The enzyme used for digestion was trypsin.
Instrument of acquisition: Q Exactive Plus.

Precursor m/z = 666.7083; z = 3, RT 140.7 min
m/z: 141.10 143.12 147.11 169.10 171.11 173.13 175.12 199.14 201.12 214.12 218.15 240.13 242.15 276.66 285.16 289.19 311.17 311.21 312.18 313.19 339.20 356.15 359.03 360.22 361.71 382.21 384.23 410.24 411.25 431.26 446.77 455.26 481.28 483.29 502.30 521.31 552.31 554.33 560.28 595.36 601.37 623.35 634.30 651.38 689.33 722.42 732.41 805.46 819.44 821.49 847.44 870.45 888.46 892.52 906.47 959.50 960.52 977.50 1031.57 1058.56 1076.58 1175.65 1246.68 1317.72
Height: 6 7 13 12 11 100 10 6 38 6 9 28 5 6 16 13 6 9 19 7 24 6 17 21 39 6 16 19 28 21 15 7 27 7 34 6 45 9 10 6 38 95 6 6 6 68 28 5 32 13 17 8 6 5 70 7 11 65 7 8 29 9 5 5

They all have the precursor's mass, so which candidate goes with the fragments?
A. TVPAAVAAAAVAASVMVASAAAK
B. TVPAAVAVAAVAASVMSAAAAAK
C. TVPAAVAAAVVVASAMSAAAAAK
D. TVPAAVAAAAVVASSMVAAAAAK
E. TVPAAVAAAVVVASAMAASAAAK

Select D (TVPAAVAAAAVVASSMVAAAAAK). Number of matched b and y ions: 9 for A, 10 for B, 9 for C, 16 for D and 7 for E.

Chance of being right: 99%
Ion assignments:
mz,ion
173.13,a2
906.47,y10
977.50,y11
601.37,y7
201.12,b2
502.30,y6
819.44,y9
1076.58,y12
732.41,y8
240.13,int(PAA)
481.28,int(PAAVAA)
339.20,int(VPAA)
431.26,y5
360.22,y4
410.24,int(PAAVA)
285.16,int(AAAA)
289.19,y3
147.11,y1
169.10,int(PA)
171.11,int(AV)
218.15,y2
1175.65,y13
1058.56,y12-H2O
959.50,y11-H2O
313.19,int(AAVA)
143.12,int(AV-CO)
199.14,int(VV)
214.12,int(AAA)
888.46,y10-H2O
141.10,int(PA-CO)
521.31,b6-H2O
1246.68,y14
1317.72,y15
805.46,b10-H2O
242.15,int(AAV)